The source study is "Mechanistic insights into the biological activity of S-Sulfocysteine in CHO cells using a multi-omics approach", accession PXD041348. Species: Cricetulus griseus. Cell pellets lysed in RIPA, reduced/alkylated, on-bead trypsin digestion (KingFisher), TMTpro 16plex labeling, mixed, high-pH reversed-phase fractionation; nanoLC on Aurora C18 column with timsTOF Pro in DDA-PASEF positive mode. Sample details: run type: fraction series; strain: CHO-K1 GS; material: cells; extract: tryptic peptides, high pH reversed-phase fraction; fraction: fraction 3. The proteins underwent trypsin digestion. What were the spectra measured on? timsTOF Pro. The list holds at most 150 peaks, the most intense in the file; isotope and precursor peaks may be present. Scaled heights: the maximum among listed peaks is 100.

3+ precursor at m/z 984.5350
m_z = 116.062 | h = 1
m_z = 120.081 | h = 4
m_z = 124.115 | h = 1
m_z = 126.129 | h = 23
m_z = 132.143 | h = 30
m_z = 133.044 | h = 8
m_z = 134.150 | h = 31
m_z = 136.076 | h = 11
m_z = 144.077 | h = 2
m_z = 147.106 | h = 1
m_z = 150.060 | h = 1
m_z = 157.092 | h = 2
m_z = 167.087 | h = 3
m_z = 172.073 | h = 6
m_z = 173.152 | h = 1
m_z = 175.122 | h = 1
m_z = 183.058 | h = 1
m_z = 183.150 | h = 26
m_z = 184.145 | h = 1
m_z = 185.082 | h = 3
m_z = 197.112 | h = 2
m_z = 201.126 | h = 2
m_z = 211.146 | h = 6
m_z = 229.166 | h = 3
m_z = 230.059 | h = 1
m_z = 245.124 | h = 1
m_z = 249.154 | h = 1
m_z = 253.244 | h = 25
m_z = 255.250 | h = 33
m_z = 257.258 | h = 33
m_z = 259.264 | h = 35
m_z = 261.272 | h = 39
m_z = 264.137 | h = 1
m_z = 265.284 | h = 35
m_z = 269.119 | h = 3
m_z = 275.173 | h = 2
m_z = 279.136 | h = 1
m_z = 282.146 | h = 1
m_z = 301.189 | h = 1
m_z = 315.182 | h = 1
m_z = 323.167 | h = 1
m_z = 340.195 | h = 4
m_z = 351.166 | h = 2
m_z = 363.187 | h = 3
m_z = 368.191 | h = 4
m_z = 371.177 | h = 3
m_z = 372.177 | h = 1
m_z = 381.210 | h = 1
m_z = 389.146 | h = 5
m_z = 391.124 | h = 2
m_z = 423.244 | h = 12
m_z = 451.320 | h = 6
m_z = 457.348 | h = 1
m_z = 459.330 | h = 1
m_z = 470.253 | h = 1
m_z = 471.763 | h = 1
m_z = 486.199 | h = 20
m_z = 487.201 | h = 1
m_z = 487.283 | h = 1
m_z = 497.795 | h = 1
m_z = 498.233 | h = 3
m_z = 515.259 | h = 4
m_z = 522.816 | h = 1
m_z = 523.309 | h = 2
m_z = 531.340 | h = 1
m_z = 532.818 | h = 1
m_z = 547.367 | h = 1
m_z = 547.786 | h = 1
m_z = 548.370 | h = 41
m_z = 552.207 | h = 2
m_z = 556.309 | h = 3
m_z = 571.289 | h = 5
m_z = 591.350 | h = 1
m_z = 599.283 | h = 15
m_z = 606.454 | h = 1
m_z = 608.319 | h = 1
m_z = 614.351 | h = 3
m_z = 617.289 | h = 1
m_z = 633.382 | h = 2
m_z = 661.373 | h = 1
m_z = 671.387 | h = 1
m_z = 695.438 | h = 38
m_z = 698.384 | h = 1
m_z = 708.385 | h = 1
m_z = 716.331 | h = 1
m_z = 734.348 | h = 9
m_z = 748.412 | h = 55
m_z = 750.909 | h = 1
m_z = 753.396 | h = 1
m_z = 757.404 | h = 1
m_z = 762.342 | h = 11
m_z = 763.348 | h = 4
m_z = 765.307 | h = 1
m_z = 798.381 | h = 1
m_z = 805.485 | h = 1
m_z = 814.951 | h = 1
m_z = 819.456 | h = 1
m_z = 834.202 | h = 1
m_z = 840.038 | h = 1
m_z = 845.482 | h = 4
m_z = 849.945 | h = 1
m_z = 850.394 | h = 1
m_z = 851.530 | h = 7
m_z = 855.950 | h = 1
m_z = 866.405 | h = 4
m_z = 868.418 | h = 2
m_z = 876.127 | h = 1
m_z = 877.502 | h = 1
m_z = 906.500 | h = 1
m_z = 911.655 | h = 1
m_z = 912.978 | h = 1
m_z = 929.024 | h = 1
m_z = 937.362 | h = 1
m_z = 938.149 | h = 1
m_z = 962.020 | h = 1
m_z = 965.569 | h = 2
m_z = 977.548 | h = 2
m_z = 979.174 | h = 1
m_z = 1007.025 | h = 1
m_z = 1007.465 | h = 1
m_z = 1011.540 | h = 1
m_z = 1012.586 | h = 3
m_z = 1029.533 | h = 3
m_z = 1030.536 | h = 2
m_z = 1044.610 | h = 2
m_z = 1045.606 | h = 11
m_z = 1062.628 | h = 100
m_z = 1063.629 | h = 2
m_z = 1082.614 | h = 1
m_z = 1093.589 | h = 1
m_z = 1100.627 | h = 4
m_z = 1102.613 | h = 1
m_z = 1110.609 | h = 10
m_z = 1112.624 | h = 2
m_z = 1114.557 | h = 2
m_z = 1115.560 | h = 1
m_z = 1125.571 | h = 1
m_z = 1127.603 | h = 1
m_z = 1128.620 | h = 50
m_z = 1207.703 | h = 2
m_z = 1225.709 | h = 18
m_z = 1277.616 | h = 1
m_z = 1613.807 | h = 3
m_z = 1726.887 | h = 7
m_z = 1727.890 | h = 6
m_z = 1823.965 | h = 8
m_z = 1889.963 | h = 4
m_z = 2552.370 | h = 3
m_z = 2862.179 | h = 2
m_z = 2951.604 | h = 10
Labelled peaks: F immonium at 120.081; tag reporter at 126.129; tag reporter at 132.143; C(cam) immonium at 133.044; tag reporter at 134.150; Y immonium at 136.076; internal NG-CO at 144.077; internal NG at 172.073; internal PPS at 282.146; internal PNGV at 368.191; internal PIC[Carbamidomethyl] at 371.177; internal PIC[Carbamidomethyl] 13C at 372.177; internal PPSV at 381.210; internal IC[Carbamidomethyl]D at 389.146; y1 at 451.320; internal PIC[Carbamidomethyl]D at 486.199; internal PIC[Carbamidomethyl]D 13C at 487.201; internal PNGVF at 515.259; y7-NH3(2+) at 523.309; y2-NH3 at 531.340; y2 at 548.370; internal C[Carbamidomethyl]DLY at 552.207; internal PPSVPI at 591.350; internal PIC[Carbamidomethyl]DL at 599.283; b3 at 633.382; y9-NH3(2+) at 661.373; y3 at 695.438; b4 at 748.412; internal PIC[Carbamidomethyl]DLY at 762.342; internal PIC[Carbamidomethyl]DLY 13C at 763.348; b5 at 845.482; y5 at 851.530; y14(2+) at 962.020; y6 at 965.569; b7-H2O at 1011.540; b7 at 1029.533; b7 13C at 1030.536; y7-NH3 at 1045.606; y7 at 1062.628; y7 13C at 1063.629; y17-H2O(2+) at 1093.589; a8 at 1100.627; b8-H2O at 1110.609; b8 at 1128.620; y8 at 1225.709; b12 at 1613.807; b13 at 1726.887; b13 13C at 1727.890; y13 at 1823.965; b14 at 1889.963
Possible identities:
#1 [TMTpro]-VQTDPPSVPIC[Carbamidomethyl]DLYPNGVFPK[TMTpro] - almost certain
Calculated monoisotopic mass: 2950.5760 Da
Mass error: +2.4 ppm
Matched intensity: 59%
Bond coverage: 13 of 20
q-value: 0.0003
Species: Cricetulus griseus